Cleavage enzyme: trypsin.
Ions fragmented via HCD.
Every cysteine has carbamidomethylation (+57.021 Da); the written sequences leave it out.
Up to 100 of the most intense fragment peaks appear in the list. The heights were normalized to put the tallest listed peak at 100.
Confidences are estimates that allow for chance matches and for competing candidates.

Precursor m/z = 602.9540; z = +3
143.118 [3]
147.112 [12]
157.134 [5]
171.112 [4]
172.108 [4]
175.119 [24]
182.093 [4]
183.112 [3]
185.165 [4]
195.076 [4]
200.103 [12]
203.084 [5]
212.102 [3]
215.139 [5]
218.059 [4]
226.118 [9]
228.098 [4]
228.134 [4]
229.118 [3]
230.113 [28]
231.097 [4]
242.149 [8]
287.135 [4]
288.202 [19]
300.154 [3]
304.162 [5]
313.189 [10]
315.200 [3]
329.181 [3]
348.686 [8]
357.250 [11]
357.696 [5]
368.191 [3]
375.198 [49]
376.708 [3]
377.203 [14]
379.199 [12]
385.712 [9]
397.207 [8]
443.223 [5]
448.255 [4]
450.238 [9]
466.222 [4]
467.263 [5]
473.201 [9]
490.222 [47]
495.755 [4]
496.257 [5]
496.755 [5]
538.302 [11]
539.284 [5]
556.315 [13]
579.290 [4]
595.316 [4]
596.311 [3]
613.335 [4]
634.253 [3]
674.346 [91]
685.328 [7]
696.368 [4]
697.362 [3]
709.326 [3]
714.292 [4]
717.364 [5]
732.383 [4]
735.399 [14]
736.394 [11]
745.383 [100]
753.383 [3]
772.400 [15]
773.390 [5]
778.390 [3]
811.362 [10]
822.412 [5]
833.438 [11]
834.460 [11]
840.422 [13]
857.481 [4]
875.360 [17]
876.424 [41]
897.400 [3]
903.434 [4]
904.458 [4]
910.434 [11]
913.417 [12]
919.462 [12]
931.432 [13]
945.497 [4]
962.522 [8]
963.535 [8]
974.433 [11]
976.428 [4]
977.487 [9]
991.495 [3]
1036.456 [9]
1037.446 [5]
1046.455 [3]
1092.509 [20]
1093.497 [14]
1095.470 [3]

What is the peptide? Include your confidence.
QAITAAGTGCMAAIDAER, probability 99%

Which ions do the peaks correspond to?
172.108: a2+; 175.119: y1+; 182.093: b2-H2O+; 200.103: b2+; 203.084: int(MA); 212.102: int(AGT-H2O); 215.139: int(IT); 218.059: int(GC); 229.118: int(ID); 230.113: int(AGT); 287.135: y2-NH3+; 300.154: int(AID); 304.162: y2+; 313.189: b3+; 375.198: y3+; 397.207: b4-NH3+; 467.263: b5-H2O+; 473.201: y4-NH3+; 490.222: y4+; 538.302: b6-H2O+; 539.284: b6-NH3+; 556.315: b6+; 595.316: b7-H2O+; 596.311: b7-NH3+; 613.335: b7+; 674.346: y6+; 696.368: b8-H2O+; 745.383: y7+; 753.383: b9-H2O+; 876.424: y8+; 903.434: a10+; 913.417: b10-H2O+; 931.432: b10+; 1036.456: y9+

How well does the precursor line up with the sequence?
The theoretical value, m/z 602.9539, yields a relative error of +0.1 ppm.

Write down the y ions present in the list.
y1, y2, y3, y4, y6, y7, y8 and y9.

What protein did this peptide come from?
Thioredoxin reductase (B9G79_16505, A0A1Z3NC99, Bdellovibrio bacteriovorus), residues 289 to 306 (not unique: other genes encoding it, 2).